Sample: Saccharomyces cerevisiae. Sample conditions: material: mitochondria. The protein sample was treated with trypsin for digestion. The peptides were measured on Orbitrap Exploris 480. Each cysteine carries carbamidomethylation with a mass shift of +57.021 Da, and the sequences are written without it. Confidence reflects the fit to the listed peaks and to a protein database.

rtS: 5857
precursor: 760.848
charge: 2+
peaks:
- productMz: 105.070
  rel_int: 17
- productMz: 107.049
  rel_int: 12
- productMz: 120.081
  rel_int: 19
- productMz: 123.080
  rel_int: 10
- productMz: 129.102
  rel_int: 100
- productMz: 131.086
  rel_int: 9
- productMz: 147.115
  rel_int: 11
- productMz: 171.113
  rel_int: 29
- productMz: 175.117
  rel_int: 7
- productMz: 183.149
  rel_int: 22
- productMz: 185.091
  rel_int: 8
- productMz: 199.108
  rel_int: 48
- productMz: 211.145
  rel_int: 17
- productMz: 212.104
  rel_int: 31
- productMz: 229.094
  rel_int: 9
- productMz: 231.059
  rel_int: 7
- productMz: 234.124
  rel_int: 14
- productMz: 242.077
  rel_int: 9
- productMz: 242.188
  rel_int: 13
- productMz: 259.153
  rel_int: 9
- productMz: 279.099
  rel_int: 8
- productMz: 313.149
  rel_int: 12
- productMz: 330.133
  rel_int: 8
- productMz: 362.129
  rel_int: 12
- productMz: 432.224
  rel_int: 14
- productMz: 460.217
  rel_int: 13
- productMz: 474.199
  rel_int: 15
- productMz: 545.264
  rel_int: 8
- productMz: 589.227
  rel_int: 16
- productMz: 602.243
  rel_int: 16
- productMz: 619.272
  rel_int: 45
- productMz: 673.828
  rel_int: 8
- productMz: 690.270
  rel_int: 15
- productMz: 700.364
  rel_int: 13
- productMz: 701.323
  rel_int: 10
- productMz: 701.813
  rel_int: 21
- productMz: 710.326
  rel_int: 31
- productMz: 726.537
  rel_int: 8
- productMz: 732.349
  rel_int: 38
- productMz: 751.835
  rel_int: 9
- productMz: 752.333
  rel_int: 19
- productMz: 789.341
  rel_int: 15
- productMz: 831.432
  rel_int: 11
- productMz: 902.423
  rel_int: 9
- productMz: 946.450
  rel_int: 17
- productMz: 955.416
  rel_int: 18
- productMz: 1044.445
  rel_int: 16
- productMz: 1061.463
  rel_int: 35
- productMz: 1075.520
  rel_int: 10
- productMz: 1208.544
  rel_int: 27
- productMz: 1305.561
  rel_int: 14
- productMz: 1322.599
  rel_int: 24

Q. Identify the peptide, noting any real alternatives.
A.
* TPNFDDVLKENND | 99%

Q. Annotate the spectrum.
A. 120.081 (imm(F)), 171.113 (a2), 199.108 (b2), 212.104 (int. PN), 229.094 (int. NN), 231.059 (y2-NH3), 242.188 (int. LK), 313.149 (b3), 362.129 (y3), 432.224 (a4), 460.217 (b4), 474.199 (int. PNFD), 589.227 (int. PNFDD), 602.243 (y5-NH3), 619.272 (y5), 690.270 (b6), 701.323 (y12-H2O^2), 701.813 (y12-NH3^2), 710.326 (y12^2), 732.349 (y6), 751.835 (parent-H2O^2), 752.333 (parent-NH3^2), 789.341 (b7), 831.432 (y7), 902.423 (b8), 946.450 (y8), 1044.445 (y9-NH3), 1061.463 (y9), 1208.544 (y10), 1305.561 (y11-NH3), 1322.599 (y11)

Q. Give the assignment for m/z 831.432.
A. The identity of the m/z 831.432 peak is y7: the last 7 residues (VLKENND), charge 1+.

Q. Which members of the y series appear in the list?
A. y3, y5, y6, y7, y8, y9, y10, y11 and y12.